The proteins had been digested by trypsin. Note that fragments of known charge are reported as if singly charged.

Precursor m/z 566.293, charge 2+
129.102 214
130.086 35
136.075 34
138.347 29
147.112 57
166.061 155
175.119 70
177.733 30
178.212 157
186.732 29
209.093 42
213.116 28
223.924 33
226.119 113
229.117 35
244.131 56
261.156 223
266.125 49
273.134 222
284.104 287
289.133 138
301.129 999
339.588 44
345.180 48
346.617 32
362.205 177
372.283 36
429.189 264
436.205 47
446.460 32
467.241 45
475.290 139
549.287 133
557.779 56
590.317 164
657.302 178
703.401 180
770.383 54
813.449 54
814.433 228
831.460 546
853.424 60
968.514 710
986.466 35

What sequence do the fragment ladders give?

Neutral precursor mass: 1130.571 Da, from m/z 566.293 at charge 2+.

y ions in order from the C-terminus, measured from water plus a proton (19.018):
y1 147.112: +128.094 = K
y2 261.156: +114.044 = N
y3 362.205: +101.049 = T
y4 475.290: +113.085 = L/I
y5 590.317: +115.027 = D
y6 703.401: +113.084 = L/I
y7 831.460: +128.059 = Q
y8 968.514: +137.054 = H
Spacing between the final y ion and MH+: 163.06 = Y

b ladder, starting at 1.007 for a proton, read from the N-terminus:
b2 301.129: +300.122 = perhaps H + Y, or N + W (order unknown)
b3 429.189: +128.060 = Q
b5 657.302: +228.113 = perhaps D + L/I, or E + V, or M + P (order unknown)
b6 770.383: +113.081 = L/I
MH+ - H2O - last b ion: 343.19 = a gap of unknown composition

Matched to YHQLDITNK, 1130.572 Da calc. The steps do not tell L from I, so the letters chosen there are not shown by the ladders.

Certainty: 0.99
Peak identities:
| m/z | ion |
|---|---|
| 129.10 | y1-H2O |
| 130.09 | y1-NH3 |
| 136.08 | Imm-Y |
| 147.11 | y1 |
| 229.12 | internal-LD |
| 244.13 | y2-NH3 |
| 261.16 | y2 |
| 266.13 | internal-HQ |
| 273.13 | a2 |
| 301.13 | b2 |
| 345.18 | y3-NH3 |
| 362.21 | y3 |
| 429.19 | b3 |
| 475.29 | y4 |
| 557.78 | parent-NH3++ |
| 590.32 | y5 |
| 657.30 | b5 |
| 703.40 | y6 |
| 770.38 | b6 |
| 813.45 | y7-H2O |
| 814.43 | y7-NH3 |
| 831.46 | y7 |
| 853.42 | b7-H2O |
| 968.51 | y8 |